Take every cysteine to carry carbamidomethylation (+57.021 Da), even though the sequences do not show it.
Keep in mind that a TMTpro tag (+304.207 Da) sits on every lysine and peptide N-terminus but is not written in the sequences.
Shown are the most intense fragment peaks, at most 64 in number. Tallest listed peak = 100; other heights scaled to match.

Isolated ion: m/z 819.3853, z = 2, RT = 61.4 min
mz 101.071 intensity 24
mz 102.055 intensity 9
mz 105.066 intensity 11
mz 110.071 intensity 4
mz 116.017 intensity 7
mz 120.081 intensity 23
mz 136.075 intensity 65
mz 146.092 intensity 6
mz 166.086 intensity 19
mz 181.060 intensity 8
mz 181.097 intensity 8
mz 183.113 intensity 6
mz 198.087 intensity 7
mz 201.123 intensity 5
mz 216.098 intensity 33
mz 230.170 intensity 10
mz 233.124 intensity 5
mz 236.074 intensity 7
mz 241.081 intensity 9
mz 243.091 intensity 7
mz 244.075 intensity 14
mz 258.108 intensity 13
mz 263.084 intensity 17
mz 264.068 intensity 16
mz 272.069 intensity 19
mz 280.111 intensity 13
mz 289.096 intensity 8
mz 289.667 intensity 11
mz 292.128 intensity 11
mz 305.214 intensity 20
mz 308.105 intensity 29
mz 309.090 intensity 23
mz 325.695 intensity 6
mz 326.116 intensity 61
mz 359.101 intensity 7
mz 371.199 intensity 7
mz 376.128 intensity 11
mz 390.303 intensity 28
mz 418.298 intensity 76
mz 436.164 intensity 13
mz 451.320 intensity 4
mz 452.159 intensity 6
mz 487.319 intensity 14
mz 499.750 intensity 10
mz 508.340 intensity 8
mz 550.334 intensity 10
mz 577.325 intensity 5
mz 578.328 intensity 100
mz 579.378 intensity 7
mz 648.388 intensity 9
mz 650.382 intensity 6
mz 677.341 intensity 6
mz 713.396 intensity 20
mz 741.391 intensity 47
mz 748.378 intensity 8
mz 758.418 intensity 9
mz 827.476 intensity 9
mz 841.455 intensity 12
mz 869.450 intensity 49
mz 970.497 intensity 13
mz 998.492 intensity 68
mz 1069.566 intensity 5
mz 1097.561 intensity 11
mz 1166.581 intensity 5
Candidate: ICYQEVSQCF - 0.99
Formula: C65[13C]7H109N15[15N]2O22S2
Calculated monoisotopic mass: 1636.7550 Da
Precursor mass error: +0.6 ppm
Matched intensity: 71%
Source protein: DNA damage-binding protein 1 (DDB1, Q16531)
Position in protein: 724-733
Protein's organism: Homo sapiens
Peptide ends: one end was not made by the enzyme
Order taken from the database: S7-Q8
Annotated peaks:
ion	m/z
Q immonium	101.071
E immonium	102.055
F immonium	120.081
Y immonium	136.075
y_1	166.086
internal-SQ-H2O	198.087
internal-SQ	216.098
internal-QE	258.108
internal-QC	289.096
internal-YQ	292.128
tag ion	305.214
y_2-H2O	308.105
y_2	326.116
internal-SQC	376.128
a_1	390.303
b_1	418.298
y_3-H2O	436.164
internal-CYQ	452.159
a_2	550.334
b_2	578.328
a_3	713.396
b_3	741.391
a_4	841.455
b_4	869.450
a_5	970.497
b_5	998.492
a_6	1069.566
b_6	1097.561
b_7-H2O	1166.581

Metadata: This sample is of Homo sapiens origin. PC3 cells treated with gemfibrozil or DMSO, heat-challenged at several temperatures, soluble proteins digested, TMT16 labelled and pooled per temperature, fractionated offline, analysed on a Q Exactive. Sample conditions: strain: PC3; fraction: 8. Enzymatic digestion was performed using trypsin. Which instrument and fragmentation? Q Exactive and HCD.